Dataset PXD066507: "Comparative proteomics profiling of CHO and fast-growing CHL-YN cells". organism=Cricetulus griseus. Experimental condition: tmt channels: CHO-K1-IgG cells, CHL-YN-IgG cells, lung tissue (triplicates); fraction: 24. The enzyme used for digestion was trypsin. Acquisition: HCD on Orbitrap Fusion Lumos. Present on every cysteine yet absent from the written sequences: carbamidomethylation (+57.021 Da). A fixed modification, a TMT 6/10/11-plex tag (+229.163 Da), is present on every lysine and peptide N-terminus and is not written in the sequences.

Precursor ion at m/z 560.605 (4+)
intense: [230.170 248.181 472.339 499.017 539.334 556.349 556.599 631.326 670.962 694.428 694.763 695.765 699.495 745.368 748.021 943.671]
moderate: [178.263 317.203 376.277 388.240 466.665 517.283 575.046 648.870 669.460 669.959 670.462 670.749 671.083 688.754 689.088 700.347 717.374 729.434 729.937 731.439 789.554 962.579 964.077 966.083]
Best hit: SAEGGNPPKPLKK
Reliability: confident
Monoisotopic mass: 2238.3871 Da | Intensity explained: 50% | Cleavages seen: 8 of 12 | Residues the ladder does not order: P8-K9, P10-K12
Explained peaks: [(745.368, "b6"), (230.170, "intact tag"), (499.017, "y7+++"), (943.671, "y4"), (699.495, "y6++"), (631.326, "b5"), (748.021, "y7++"), (472.339, "y4++"), (556.599, "precursor-NH3++++ M+1"), (556.349, "precursor-NH3++++"), (717.374, "a6"), (376.277, "y1"), (648.870, "b9++"), (517.283, "b3"), (388.240, "b2"), (466.665, "y6+++"), (317.203, "b1"), (575.046, "y10+++")]